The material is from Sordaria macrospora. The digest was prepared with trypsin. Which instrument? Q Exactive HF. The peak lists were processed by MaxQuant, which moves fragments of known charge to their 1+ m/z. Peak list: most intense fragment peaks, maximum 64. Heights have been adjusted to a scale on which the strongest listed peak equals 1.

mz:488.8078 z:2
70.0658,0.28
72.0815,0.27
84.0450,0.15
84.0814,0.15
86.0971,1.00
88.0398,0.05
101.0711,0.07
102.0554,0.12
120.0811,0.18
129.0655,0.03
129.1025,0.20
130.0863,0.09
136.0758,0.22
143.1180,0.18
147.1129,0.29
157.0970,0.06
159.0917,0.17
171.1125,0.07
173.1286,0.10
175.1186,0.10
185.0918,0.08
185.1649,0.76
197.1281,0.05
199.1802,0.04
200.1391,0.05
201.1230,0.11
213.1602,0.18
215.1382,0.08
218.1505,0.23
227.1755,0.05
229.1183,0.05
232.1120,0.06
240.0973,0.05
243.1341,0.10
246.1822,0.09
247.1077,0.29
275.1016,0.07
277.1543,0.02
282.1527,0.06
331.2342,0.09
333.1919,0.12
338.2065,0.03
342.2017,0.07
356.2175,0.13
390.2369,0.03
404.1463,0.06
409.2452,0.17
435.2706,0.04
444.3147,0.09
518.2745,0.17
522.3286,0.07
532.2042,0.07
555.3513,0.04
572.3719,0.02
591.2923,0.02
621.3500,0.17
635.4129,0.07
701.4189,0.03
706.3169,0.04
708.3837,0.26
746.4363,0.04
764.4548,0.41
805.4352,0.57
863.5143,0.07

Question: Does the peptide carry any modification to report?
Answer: The answer is no.

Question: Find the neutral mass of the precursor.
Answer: In daltons, 975.601, from (m/z − 1.00728) × 2.

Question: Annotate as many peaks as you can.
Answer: 147.1129 (y1 +K) | 246.1822 (y2 +V) | 409.2452 (y3 +Y) | 522.3286 (y4 +L) | 635.4129 (y5 +L) | 764.4548 (y6 +E) | 213.1602 (b2 +LV) | 342.2017 (b3 +E) | 129.1025 (y1-H2O) | 130.0863 (y1-NH3) | 185.1649 (a2) | 199.1802 (internal-LL-CO) | 201.1230 (internal-VE-CO) | 215.1382 (internal-EL-CO) | 227.1755 (internal-LL) | 229.1183 (internal-VE) | 243.1341 (internal-EL) | 277.1543 (internal-LY) | 338.2065 (internal-ELL-H2O) | 356.2175 (internal-ELL) | 390.2369 (internal-LLY) | 72.0815 (imm. V) | 84.0450 (imm. E-H2O) | 84.0814 (imm. K-NH3) | 86.0971 (imm. L/I) | 102.0554 (imm. E) | 136.0758 (imm. Y)

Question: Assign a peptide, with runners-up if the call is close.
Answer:
  LVELLYVK, probability 0.99

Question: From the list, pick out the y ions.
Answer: y1, y2, y3, y4, y5 and y6.

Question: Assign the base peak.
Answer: The ion imm. L/I gives the peak at m/z 86.0971; it corresponds to the immonium ion of leucine or isoleucine.

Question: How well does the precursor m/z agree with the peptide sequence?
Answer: The m/z calculates to 488.8075, so the error is +0.6 ppm.

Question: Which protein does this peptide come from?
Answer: Fatty acid synthase subunit beta (SMACR_00840, A0A8S8ZKQ6), residues 939 to 946.